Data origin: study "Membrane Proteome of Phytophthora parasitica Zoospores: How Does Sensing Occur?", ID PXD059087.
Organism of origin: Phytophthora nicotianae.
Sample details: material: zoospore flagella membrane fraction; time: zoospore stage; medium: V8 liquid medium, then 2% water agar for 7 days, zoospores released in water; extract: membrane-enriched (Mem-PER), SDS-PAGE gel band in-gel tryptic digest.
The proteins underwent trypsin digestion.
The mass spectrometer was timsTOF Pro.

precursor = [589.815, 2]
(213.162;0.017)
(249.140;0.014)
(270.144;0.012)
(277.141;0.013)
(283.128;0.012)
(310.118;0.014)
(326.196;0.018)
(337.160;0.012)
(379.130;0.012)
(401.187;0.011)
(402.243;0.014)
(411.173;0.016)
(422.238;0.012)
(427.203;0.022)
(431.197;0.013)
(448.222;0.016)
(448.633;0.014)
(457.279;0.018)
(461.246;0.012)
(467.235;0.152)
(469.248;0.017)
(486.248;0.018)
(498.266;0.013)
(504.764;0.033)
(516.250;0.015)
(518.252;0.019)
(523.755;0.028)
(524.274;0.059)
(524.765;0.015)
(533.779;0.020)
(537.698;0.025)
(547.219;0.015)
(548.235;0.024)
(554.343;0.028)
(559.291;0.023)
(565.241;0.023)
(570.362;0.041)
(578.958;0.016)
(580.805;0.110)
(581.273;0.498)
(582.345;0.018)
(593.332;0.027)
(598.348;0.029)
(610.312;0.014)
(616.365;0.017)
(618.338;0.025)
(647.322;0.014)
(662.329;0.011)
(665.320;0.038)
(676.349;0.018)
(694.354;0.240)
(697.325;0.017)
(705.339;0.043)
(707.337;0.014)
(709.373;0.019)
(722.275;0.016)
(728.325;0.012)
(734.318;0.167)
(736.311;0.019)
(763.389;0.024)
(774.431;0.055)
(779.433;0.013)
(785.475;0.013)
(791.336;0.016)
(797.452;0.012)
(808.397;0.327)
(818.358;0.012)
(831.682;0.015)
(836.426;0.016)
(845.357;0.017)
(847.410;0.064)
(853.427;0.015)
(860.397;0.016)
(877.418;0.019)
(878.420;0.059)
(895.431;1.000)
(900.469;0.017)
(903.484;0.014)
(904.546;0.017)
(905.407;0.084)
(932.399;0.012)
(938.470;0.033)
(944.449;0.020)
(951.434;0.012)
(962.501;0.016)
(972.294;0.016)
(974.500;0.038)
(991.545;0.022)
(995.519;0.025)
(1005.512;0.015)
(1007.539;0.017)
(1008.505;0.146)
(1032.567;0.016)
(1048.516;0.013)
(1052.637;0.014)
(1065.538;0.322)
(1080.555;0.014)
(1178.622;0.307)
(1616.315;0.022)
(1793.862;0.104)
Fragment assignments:
581.273 → y4
694.354 → y5
808.397 → y6
895.431 → y7
448.222 → y7++
1008.505 → y8
504.764 → y8++
1065.538 → y9
598.348 → b6
676.349 → y5-H2O
877.418 → y7-H2O
1048.516 → y9-NH3
524.274 → y9-H2O++
524.765 → y9-NH3++
570.362 → a6
580.805 → precursor-H2O++
1178.622 → precursor
Top candidate: LGISNINYER (prob. 99%)
Modifications: none | Elemental formula: C51H83N15O17 | Calculated mass: 1177.6091 Da | Explained intensity: 61% | Backbone bonds with an ion: 6 of 9 | Protein: NADH dehydrogenase subunit 11 (nad11, A0A222AK80) | Species: Phytophthora nicotianae | Neutral mass: 1177.615 Da | Order not fixed by the main ion series: N7-R10